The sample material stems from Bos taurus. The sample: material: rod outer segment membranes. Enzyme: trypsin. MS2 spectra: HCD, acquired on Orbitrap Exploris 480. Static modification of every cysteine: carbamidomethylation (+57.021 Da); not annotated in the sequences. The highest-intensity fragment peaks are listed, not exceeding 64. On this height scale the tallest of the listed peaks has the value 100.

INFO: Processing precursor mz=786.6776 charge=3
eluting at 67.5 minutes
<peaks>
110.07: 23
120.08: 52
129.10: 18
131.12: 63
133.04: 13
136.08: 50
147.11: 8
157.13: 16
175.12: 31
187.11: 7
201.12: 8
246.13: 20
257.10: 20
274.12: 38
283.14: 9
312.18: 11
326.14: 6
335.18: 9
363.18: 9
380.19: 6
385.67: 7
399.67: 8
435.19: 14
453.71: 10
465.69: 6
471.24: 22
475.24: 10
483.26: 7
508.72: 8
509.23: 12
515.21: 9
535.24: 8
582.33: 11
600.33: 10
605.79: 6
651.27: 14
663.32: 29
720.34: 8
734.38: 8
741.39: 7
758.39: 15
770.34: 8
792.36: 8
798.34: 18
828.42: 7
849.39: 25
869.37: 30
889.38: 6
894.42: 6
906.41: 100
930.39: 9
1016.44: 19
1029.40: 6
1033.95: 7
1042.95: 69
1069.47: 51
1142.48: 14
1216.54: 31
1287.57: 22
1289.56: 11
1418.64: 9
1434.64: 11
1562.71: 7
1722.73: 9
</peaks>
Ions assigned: immonium H at 110.07, immonium F at 120.08, immonium C(cam) at 133.04, immonium Y at 136.08, y1 at 175.12, a2 at 246.13, b2 at 274.12, y2 at 312.18, internal PGAH at 363.18, y8^2 at 453.71, y3 at 475.24, y9^2 at 535.24, internal PGAHCQ at 651.27, y5 at 663.32, y6 at 792.36, y7 at 849.39, y8-NH3 at 889.38, y8 at 906.41, y15^2 at 930.39, y18-H2O^2 at 1033.95, y18^2 at 1042.95, y9 at 1069.47, b10 at 1142.48, y10 at 1216.54, y11 at 1287.57, b11 at 1289.56, y12 at 1434.64, y13 at 1562.71, y14 at 1722.73
Matches:
  LCPGAHCQFAFYGGESTYHR | 0.99
Chemical formula: C104H144N30O30S2; Bond coverage: 15 of 19; Measured neutral mass: 2357.011 Da